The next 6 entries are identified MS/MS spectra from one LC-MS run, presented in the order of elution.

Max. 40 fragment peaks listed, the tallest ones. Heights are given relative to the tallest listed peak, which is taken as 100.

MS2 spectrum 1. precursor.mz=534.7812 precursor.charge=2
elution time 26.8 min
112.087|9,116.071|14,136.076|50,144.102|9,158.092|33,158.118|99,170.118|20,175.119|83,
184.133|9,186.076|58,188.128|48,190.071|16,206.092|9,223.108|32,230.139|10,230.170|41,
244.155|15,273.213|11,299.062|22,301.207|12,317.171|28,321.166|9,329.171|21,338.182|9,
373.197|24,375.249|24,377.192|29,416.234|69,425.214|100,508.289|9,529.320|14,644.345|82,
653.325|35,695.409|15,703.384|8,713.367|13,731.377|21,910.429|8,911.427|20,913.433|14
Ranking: {"(+229.16)-ADIDSYR": "99%"}
Annotation: 112.087 is imm(R-NH3), 136.076 is imm(Y), 158.092 is y1-NH3+, 175.119 is y1+, 230.170 is tag ion, 273.213 is a1+, 301.207 is b1+, 338.182 is y2+, 416.234 is b2+, 425.214 is y3+, 529.320 is b3+, 644.345 is b4+, 653.325 is y5+, 703.384 is a5+, 713.367 is b5-H2O+, 731.377 is b5+

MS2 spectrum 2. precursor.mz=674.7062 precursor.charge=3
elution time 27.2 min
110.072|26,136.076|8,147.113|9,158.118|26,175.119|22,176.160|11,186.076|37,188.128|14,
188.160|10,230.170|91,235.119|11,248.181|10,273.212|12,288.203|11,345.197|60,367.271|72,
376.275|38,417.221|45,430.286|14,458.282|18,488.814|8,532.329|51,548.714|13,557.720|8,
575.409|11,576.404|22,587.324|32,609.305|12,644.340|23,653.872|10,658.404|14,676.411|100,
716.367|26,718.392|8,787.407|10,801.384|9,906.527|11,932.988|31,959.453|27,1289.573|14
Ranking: {"(+229.16)-DLEEAGDSGADK(+229.16)K(+229.16)": "99%"}
Annotation: 230.170 is tag ion, 345.197 is b1+, 367.271 is y2++, 376.275 is y1+, 430.286 is a2+, 458.282 is b2+, 488.814 is y5++, 532.329 is y6++, 587.324 is b3+, 653.872 is y9++, 716.367 is b4+, 718.392 is y10++, 787.407 is b5+, 959.453 is b7+, 1289.573 is b11+

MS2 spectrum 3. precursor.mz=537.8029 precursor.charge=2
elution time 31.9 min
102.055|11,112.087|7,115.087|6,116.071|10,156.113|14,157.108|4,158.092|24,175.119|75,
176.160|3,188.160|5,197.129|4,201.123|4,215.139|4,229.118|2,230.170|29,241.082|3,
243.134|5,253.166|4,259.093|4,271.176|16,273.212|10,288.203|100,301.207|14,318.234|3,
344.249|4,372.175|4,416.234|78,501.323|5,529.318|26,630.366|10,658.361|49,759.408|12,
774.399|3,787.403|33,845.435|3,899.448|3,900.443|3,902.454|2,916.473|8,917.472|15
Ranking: {"(+229.16)-ADIEEIR": "95%"}
Annotation: 102.055 is imm(E), 112.087 is imm(R-NH3), 157.108 is y1-H2O+, 158.092 is y1-NH3+, 175.119 is y1+, 201.123 is internal DI-CO, 215.139 is internal IE-CO, 229.118 is internal DI, 230.170 is tag ion, 241.082 is internal EE-H2O, 243.134 is internal IE, 259.093 is internal EE, 271.176 is y2-NH3+, 273.212 is a1+, 288.203 is y2+, 301.207 is b1+, 372.175 is internal IEE, 416.234 is b2+, 501.323 is a3+, 529.318 is b3+, 630.366 is a4+, 658.361 is b4+, 759.408 is a5+, 774.399 is y6+, 787.403 is b5+

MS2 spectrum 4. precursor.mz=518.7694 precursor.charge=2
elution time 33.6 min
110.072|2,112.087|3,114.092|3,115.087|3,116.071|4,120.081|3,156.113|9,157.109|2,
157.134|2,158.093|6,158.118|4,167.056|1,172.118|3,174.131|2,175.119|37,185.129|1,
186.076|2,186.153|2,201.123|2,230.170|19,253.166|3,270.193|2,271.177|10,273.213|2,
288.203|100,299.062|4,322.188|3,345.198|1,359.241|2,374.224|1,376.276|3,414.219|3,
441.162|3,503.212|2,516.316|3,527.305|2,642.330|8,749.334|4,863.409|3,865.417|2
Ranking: {"(+229.16)-DAM(+15.99)ADIR": "90%"}
Annotation: 112.087 is imm(R-NH3), 157.109 is y1-H2O+, 158.093 is y1-NH3+, 175.119 is y1+, 230.170 is tag ion, 270.193 is y2-H2O+, 271.177 is y2-NH3+, 288.203 is y2+, 345.198 is b1+, 749.334 is b5+

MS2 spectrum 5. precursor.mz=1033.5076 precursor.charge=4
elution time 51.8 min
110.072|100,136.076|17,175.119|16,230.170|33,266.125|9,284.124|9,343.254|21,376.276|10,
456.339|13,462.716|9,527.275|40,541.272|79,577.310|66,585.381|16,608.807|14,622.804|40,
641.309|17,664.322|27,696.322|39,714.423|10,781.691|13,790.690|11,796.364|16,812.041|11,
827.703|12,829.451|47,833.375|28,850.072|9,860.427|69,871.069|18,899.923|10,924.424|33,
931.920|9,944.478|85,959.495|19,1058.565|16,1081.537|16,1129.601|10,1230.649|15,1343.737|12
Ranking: {"(+229.16)-LLEEDDHYM(+15.99)INEDQQGGHQLIITAVVPADM(+15.99)GVYR": "90%"}
Annotation: 110.072 is imm(H), 136.076 is imm(Y), 175.119 is y1+, 230.170 is tag ion, 266.125 is internal HQ, 284.124 is internal PAD, 343.254 is b1+, 456.339 is b2+, 462.716 is y8++, 541.272 is b7++, 577.310 is y5-CH4SO+, 585.381 is b3+, 622.804 is b8++, 641.309 is y5+, 696.322 is b9++, 714.423 is b4+, 790.690 is b18+++, 829.451 is b5+, 833.375 is b19+++, 860.427 is y8-CH4SO+, 871.069 is b20+++, 924.424 is y8+, 931.920 is b13++, 944.478 is b6+, 959.495 is y9-CH4SO+, 1058.565 is y10-CH4SO+, 1081.537 is b7+, 1129.601 is y11-CH4SO+, 1230.649 is y12-CH4SO+, 1343.737 is y13-CH4SO+

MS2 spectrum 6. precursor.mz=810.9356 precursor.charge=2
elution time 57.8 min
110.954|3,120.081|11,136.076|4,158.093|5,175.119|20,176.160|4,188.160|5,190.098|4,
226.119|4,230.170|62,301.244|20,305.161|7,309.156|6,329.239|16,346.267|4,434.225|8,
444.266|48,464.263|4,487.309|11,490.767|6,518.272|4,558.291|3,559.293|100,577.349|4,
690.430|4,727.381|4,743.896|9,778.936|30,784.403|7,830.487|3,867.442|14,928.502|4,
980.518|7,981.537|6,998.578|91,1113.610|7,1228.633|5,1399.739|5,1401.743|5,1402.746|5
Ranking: {"(+229.16)-VDDPAGM(+15.99)LLAAFR": "99%"}
Annotation: 120.081 is imm(F), 158.093 is y1-NH3+, 175.119 is y1+, 226.119 is internal PAG, 230.170 is tag ion, 301.244 is a1+, 305.161 is y2-NH3+, 329.239 is b1+, 444.266 is b2+, 464.263 is y4+, 559.293 is b3+, 577.349 is y5+, 690.430 is y6+, 727.381 is b5+, 778.936 is precursor-CH4SO++, 784.403 is b6+, 830.487 is y8-CH4SO+, 867.442 is b7-CH4SO+, 998.578 is y10-CH4SO+, 1113.610 is y11-CH4SO+, 1228.633 is y12-CH4SO+

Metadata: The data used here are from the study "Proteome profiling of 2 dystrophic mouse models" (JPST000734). This sample is of Mus musculus origin. Recorded for this sample: strain: C57BL/6 background; material: tibialis anterior muscle; health: mixed: healthy and Duchenne muscular dystrophy models; time: 80 weeks of age; multiplexed genotypes: wild type, mdx, mdx52 (3 mice each); fraction: IEF fraction 22. Digested with trypsin. Instrument = Q Exactive; fragmentation = HCD.